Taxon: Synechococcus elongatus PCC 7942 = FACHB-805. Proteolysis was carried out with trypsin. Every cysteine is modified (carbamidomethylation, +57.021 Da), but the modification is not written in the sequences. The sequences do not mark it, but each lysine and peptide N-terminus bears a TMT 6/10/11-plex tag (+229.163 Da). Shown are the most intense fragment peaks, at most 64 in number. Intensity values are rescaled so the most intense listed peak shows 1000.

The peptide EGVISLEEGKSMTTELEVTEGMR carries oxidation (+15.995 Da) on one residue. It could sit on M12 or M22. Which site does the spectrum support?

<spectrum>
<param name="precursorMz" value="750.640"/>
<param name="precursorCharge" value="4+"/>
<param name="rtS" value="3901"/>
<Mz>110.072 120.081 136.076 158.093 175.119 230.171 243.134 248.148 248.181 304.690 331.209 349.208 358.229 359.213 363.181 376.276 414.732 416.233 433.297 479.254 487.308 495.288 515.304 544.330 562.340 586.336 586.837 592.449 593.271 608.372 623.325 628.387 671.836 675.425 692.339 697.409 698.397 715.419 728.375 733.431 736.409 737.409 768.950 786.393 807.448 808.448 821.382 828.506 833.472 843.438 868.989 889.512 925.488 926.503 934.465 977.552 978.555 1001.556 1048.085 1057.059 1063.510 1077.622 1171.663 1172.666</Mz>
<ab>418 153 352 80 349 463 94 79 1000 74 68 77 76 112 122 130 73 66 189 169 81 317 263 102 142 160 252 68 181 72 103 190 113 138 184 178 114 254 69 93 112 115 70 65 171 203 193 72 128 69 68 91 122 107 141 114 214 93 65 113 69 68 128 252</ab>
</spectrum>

Placement on M12 fits y5 at 593.271, y6 at 692.339 and y7 at 821.382; placement on M22 does not. The site is M12: EGVISLEEGKSM[+15.9949]TTELEVTEGMR.

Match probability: 99%
Ion assignments:
| m/z | ion |
|---|---|
| 175.119 | y1 |
| 363.181 | y3 |
| 593.271 | y5 |
| 692.339 | y6 |
| 821.382 | y7 |
| 934.465 | y8 |
| 1063.510 | y9 |
| 359.213 | b1 |
| 416.233 | b2 |
| 515.304 | b3 |
| 628.387 | b4 |
| 715.419 | b5 |
| 828.506 | b6 |
| 158.093 | y1-NH3 |
| 697.409 | b5-H2O |
| 487.308 | a3 |
| 544.330 | internal EGK |
| 230.171 | tag ion |